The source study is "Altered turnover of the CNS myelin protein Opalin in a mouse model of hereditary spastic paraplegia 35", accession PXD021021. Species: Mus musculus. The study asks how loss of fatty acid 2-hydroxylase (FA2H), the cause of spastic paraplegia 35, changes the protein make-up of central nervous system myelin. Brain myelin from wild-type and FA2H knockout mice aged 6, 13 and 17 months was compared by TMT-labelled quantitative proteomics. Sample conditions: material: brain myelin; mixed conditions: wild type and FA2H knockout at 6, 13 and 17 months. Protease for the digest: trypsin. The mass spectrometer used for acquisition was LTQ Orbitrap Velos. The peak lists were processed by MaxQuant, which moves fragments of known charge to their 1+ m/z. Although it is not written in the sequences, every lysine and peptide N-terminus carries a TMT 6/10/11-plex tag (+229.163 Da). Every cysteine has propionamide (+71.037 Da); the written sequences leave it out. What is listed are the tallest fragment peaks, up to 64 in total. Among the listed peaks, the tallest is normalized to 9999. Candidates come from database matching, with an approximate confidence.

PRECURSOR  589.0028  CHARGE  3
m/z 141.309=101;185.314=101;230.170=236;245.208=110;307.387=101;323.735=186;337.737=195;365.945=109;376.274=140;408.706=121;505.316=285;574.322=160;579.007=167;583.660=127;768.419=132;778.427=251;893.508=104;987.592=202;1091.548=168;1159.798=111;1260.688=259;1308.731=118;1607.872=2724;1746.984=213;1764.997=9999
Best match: KSPSEGTDEK
How sure: 90%
Modified residues: only the fixed ones; Precursor error: -0.5 ppm; Explained intensity: 71%; Bonds covered: 4 of 9; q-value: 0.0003; Species: Mus musculus; Measured neutral mass: 1763.987 Da; Order not shown by the fragments: K1-S2, P3-E5, G6-D8
Peak annotations: 1765.00 is precursor, 505.32 is y_2, 1260.69 is b_8, 778.43 is y_5, 230.17 is cleaved tag, 987.59 is b_5, 337.74 is b_2^2, 1091.55 is y_8, 376.27 is y_1